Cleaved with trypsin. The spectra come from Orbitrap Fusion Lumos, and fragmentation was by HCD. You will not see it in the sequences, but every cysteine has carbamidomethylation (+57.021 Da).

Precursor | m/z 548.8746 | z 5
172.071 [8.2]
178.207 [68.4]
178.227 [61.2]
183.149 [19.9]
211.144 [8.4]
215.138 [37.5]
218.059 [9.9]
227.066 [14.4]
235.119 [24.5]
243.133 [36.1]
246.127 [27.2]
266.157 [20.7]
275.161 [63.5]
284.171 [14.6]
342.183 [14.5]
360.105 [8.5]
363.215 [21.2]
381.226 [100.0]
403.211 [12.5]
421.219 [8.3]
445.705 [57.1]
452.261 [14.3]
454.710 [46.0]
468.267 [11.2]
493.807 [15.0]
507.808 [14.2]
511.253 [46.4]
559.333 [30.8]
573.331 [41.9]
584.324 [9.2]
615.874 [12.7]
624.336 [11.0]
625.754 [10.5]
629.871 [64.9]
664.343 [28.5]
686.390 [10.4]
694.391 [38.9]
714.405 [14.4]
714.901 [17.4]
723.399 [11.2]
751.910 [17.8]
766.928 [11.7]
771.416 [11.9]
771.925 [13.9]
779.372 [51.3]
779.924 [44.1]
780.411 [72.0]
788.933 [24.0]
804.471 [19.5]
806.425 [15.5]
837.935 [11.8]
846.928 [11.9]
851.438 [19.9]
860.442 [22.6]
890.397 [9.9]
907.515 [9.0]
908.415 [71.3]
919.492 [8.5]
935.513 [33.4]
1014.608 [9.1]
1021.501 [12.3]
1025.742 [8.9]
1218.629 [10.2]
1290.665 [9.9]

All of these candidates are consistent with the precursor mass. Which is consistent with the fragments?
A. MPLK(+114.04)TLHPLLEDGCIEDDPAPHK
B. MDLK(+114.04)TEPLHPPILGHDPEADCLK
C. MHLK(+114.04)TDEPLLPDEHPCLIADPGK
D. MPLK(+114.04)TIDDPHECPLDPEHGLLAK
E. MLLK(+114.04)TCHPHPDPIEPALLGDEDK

The answer is MPLK(+114.04)TLHPLLEDGCIEDDPAPHK, option A. In terms of matched b and y ions, the counts are 20 for A, 0 for B, 2 for C, 2 for D and 1 for E.

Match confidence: 98%
Peaks accounted for:
m/z 284.17: y2
m/z 381.23: y3
m/z 452.26: y4
m/z 275.16: y5++
m/z 664.34: y6
m/z 779.37: y7
m/z 908.42: y8
m/z 454.71: y8++
m/z 1021.50: y9
m/z 511.25: y9++
m/z 342.18: b3
m/z 584.32: b4
m/z 935.51: b7
m/z 468.27: b7++
m/z 573.33: b9++
m/z 629.87: b10++
m/z 694.39: b11++
m/z 751.91: b12++
m/z 780.41: b13++
m/z 860.44: b14++
m/z 363.22: y3-H2O
m/z 890.40: y8-H2O
m/z 445.71: y8-H2O++
m/z 771.42: b13-H2O++
m/z 851.44: b14-H2O++
m/z 907.52: a7
m/z 183.15: internal PL-CO
m/z 211.14: internal PL
m/z 215.14: internal TL
m/z 218.06: internal GC
m/z 235.12: internal HP
m/z 243.13: internal LE
m/z 360.11: internal EDD
m/z 403.21: internal PAPH
m/z 804.47: internal PLK(+114.04)TLH